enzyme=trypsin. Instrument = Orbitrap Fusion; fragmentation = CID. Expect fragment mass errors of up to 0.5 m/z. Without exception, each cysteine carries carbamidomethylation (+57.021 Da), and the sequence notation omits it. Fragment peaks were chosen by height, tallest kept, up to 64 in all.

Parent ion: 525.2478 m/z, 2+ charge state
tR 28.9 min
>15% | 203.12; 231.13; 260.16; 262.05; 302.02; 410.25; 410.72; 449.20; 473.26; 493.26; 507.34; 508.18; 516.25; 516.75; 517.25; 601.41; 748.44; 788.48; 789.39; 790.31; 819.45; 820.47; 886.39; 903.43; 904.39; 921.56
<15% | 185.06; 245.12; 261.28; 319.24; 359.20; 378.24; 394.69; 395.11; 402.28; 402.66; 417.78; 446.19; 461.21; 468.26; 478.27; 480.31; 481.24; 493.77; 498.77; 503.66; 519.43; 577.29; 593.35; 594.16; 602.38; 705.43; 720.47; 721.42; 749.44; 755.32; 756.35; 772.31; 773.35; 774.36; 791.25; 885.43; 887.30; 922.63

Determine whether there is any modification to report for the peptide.
Yes, report oxidation on M4.

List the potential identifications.
DDAM(+15.99)QNVLK
Chance of being right: 99%

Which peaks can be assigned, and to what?
203.12 → a_2
231.13 → b_2
260.16 → y_2
302.02 → b_3
359.20 → y_3
410.25 → y_7²⁺
449.20 → b_4
473.26 → y_4
516.25 → parent-H2O²⁺
577.29 → b_5
601.41 → y_5
602.38 → y_5 iso1
748.44 → y_6
749.44 → y_6 iso1
772.31 → b_7-H2O
773.35 → b_7-NH3
774.36 → b_7-NH3 iso1
790.31 → b_7
791.25 → b_7 iso1
819.45 → y_7
820.47 → y_7 iso1
885.43 → b_8-H2O
886.39 → b_8-NH3
887.30 → b_8-NH3 iso1
903.43 → b_8
904.39 → b_8 iso1

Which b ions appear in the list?
b2, b3, b4, b5, b7 and b8.

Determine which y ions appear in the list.
y2, y3, y4, y5, y6 and y7.